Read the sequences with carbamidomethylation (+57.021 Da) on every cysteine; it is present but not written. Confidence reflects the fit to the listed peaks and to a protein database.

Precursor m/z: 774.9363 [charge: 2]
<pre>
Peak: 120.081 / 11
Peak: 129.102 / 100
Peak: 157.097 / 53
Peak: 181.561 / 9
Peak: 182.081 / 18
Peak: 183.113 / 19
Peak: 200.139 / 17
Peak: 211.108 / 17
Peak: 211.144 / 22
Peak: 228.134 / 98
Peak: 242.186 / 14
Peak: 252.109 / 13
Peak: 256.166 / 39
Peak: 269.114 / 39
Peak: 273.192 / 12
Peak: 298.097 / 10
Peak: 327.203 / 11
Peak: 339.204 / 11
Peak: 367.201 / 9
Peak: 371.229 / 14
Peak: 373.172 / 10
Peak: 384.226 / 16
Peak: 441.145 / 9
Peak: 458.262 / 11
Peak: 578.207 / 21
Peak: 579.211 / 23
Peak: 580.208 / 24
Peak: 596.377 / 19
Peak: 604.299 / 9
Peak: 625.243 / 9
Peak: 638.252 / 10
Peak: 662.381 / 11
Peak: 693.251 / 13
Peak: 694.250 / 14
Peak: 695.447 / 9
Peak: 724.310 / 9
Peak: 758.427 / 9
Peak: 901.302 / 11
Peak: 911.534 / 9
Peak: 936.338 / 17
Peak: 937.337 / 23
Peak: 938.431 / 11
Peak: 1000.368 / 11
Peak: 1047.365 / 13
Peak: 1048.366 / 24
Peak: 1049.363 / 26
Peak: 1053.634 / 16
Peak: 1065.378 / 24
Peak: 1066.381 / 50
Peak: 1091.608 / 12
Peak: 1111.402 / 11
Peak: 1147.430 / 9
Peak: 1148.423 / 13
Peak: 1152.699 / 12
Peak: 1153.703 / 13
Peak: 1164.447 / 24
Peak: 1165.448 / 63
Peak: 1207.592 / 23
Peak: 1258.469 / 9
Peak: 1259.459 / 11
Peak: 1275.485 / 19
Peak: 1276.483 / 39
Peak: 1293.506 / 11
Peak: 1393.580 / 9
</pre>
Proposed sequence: LKESPGKTLVVGASY [0.90]
Modifications: none; Monoisotopic mass: 1547.8559 Da; Precursor error: +1.4 ppm; Share of listed intensity explained: 12%; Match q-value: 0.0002; From protein: Thioredoxin reductase 2, mitochondrial (TXNRD2, Q9NNW7); Neutral mass: 1547.858 Da; Residues the ladder does not order: L1-K2, P5-V10, G12-A13
Annotated peaks:
<pre>
Peak: 120.081 / 11 = none
Peak: 129.102 / 100 = none
Peak: 157.097 / 53 = none
Peak: 181.561 / 9 = none
Peak: 182.081 / 18 = y1+
Peak: 183.113 / 19 = none
Peak: 200.139 / 17 = none
Peak: 211.108 / 17 = none
Peak: 211.144 / 22 = none
Peak: 228.134 / 98 = none
Peak: 242.186 / 14 = b2+
Peak: 252.109 / 13 = none
Peak: 256.166 / 39 = none
Peak: 269.114 / 39 = y2+
Peak: 273.192 / 12 = none
Peak: 298.097 / 10 = none
Peak: 327.203 / 11 = none
Peak: 339.204 / 11 = none
Peak: 367.201 / 9 = none
Peak: 371.229 / 14 = b3+
Peak: 373.172 / 10 = none
Peak: 384.226 / 16 = none
Peak: 441.145 / 9 = none
Peak: 458.262 / 11 = b4+
Peak: 578.207 / 21 = none
Peak: 579.211 / 23 = none
Peak: 580.208 / 24 = none
Peak: 596.377 / 19 = none
Peak: 604.299 / 9 = none
Peak: 625.243 / 9 = none
Peak: 638.252 / 10 = none
Peak: 662.381 / 11 = none
Peak: 693.251 / 13 = none
Peak: 694.250 / 14 = none
Peak: 695.447 / 9 = none
Peak: 724.310 / 9 = none
Peak: 758.427 / 9 = none
Peak: 901.302 / 11 = none
Peak: 911.534 / 9 = none
Peak: 936.338 / 17 = none
Peak: 937.337 / 23 = none
Peak: 938.431 / 11 = none
Peak: 1000.368 / 11 = none
Peak: 1047.365 / 13 = none
Peak: 1048.366 / 24 = none
Peak: 1049.363 / 26 = none
Peak: 1053.634 / 16 = b10+
Peak: 1065.378 / 24 = none
Peak: 1066.381 / 50 = none
Peak: 1091.608 / 12 = y11+
Peak: 1111.402 / 11 = none
Peak: 1147.430 / 9 = none
Peak: 1148.423 / 13 = none
Peak: 1152.699 / 12 = b11+
Peak: 1153.703 / 13 = b11+ isotope
Peak: 1164.447 / 24 = none
Peak: 1165.448 / 63 = none
Peak: 1207.592 / 23 = none
Peak: 1258.469 / 9 = none
Peak: 1259.459 / 11 = none
Peak: 1275.485 / 19 = none
Peak: 1276.483 / 39 = none
Peak: 1293.506 / 11 = none
Peak: 1393.580 / 9 = none
</pre>
Probably mixed in: GVVQVENENHCDF, charge 2, m/z 773.83; its peaks: 157.097 (b2+) | 256.166 (b3+) | 384.226 (b4+) | 441.145 (y3+) | 578.207 (y4+)

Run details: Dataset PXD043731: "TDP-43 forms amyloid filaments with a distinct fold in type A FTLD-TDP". Organism: Homo sapiens. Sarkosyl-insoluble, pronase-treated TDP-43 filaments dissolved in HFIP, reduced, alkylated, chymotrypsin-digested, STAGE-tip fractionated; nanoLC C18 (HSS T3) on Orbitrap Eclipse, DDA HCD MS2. The digesting enzyme was chymotrypsin. Data were collected with HCD fragmentation on Orbitrap Eclipse.